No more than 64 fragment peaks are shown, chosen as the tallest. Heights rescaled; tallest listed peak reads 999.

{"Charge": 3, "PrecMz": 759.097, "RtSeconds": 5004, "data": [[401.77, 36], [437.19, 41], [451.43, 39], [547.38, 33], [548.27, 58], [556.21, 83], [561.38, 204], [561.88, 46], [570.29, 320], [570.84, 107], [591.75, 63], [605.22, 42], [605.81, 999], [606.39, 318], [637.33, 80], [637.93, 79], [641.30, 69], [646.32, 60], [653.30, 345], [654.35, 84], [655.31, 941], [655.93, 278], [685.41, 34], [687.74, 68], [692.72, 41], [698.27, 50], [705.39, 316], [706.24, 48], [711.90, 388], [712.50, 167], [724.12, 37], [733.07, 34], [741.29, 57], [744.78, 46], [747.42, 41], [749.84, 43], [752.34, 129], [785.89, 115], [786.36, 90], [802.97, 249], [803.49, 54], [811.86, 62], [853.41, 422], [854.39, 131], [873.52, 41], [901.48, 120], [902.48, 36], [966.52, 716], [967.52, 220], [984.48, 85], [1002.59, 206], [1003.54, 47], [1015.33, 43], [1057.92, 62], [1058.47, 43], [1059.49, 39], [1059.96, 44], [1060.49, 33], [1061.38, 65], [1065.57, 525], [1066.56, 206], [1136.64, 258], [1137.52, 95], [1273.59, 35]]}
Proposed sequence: [+304.2071]-TLGEPVTHAVITVPAYFR
How sure: 99%
PTMs: a TMTpro tag on the N-terminus; Elemental formula: C100[13C]7H168N24[15N]2O28; Matched intensity: 77%; Cleavages seen: 10 of 17; Source protein: Chaperone protein DnaK (KY5_6294c, A0A291QIA0); Observed mass: 2274.269 Da; Order not fixed by the main ion series: T1-E4, P5-V6, A15-R18
What each peak is: 605.81: b9^2, 655.31: b10^2, 966.52: y8, 1065.57: y9, 853.41: y7, 711.90: b11^2, 653.30: y5, 570.29: b8^2, 705.39: b4, 1136.64: y10, 802.97: b13-H2O^2, 967.52: y8 iso1, 1066.56: y9 iso1, 1002.59: b7, 561.38: b8-H2O^2 or y15-H2O^3, 854.39: y7 iso1, 752.34: y6, 901.48: b6, 785.89: y14^2, 1137.52: y10 iso1, 984.48: b7-H2O, 654.35: y5 iso1, 556.21: y4, 637.33: y11^2, 811.86: b13^2, 548.27: a3, 706.24: b4 iso1, 1003.54: b7 iso1, 873.52: a6, 902.48: b6 iso1, 1273.59: y11

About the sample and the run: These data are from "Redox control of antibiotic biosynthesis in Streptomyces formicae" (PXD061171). The material is from Streptomyces formicae. Conditions of this sample: material: whole-cell biomass; medium: SFM agar; time: 5 days growth. The enzyme used for digestion was trypsin. Acquisition details: instrument Orbitrap Eclipse, fragmentation CID. Fragment tolerance: 0.5 m/z.